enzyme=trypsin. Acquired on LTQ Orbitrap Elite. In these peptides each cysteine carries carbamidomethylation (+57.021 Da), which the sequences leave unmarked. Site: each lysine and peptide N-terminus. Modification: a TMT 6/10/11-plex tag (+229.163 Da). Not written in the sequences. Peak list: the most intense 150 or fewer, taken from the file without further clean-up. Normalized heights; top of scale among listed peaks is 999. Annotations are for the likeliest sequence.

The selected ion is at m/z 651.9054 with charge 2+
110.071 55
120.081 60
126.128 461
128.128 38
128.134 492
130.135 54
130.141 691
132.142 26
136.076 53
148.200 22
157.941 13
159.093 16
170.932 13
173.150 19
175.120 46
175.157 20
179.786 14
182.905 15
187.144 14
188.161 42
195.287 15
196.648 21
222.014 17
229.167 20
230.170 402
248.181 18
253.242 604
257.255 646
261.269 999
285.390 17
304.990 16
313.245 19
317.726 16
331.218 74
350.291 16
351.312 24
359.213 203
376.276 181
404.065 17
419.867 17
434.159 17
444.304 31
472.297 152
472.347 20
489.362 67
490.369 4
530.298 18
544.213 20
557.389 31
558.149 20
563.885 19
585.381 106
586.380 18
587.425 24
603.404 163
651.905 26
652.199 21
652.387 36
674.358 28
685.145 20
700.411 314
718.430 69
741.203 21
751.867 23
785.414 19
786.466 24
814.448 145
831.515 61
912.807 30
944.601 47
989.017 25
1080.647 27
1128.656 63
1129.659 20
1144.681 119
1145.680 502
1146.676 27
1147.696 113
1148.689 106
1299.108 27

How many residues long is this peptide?
It contains 7 residues.

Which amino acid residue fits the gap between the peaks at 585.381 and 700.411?
Observed difference: 115.030. Matching residue: aspartate (D). Residue mass: 115.027.

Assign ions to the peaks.
376.276 -> y1 | 489.362 -> y2 | 603.404 -> y3 | 718.430 -> y4 | 831.515 -> y5 | 944.601 -> y6 | 359.213 -> b1 | 472.297 -> b2 | 585.381 -> b3 | 700.411 -> b4 | 814.448 -> b5 | 331.218 -> a1 | 444.304 -> a2 | 557.389 -> a3 | 651.905 -> prec^2 | 230.170 -> tag ion | 126.128 -> reporter ion | 128.128 -> reporter ion | 128.134 -> reporter ion | 130.135 -> reporter ion | 130.141 -> reporter ion | 490.369 -> y2 13C | 586.380 -> b3 13C

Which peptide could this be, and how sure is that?
ELLDNLK (secure, 98%)

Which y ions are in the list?
y1, y2, y3, y4, y5 and y6.

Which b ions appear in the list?
b1, b2, b3, b4 and b5.

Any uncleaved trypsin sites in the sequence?
Missed cleavages: none.